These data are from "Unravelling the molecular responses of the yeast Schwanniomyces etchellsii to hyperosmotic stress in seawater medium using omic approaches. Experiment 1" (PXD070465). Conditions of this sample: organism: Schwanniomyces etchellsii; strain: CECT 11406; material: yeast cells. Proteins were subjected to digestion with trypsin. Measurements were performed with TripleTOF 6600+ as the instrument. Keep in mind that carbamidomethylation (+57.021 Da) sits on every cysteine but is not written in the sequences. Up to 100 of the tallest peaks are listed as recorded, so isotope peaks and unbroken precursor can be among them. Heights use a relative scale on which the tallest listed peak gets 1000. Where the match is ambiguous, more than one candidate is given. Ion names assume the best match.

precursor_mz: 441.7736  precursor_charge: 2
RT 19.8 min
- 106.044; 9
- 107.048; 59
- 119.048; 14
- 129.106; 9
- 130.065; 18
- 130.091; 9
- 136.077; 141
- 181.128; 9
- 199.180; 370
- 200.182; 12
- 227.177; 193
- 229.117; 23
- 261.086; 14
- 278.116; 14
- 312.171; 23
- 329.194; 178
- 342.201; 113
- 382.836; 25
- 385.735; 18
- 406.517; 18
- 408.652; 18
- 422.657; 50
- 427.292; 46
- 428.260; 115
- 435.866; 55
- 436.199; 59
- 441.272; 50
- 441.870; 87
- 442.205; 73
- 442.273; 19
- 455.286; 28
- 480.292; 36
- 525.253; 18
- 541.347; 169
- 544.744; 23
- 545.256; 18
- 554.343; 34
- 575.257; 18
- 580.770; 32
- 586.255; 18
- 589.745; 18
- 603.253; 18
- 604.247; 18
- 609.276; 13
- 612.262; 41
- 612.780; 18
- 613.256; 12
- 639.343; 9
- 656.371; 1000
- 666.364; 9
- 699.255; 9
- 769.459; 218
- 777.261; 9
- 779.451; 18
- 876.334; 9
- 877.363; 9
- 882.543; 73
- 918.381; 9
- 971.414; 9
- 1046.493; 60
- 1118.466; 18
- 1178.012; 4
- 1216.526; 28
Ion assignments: y3 at 329.194, y4 at 428.260, y5 at 541.347, y6 at 656.371, y7 at 769.459, b2 at 227.177, b3 at 342.201, b4 at 455.286, y3-NH3 at 312.171, y6-NH3 at 639.343, a2 at 199.180, a4 at 427.292, precursor at 882.543, int. LD at 229.117, int. LDIV at 441.272, a2 M+1 at 200.182, int. LDIV M+1 at 442.273
Sequences that fit:
1) ILDIVPGR (99%)
PTMs: none; Formula: C40H71N11O11; Intensity explained: 68%; Cleavages seen: 5 of 7; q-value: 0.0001; Measured neutral mass: 881.533 Da; Residues whose order the peaks leave open: P6-R8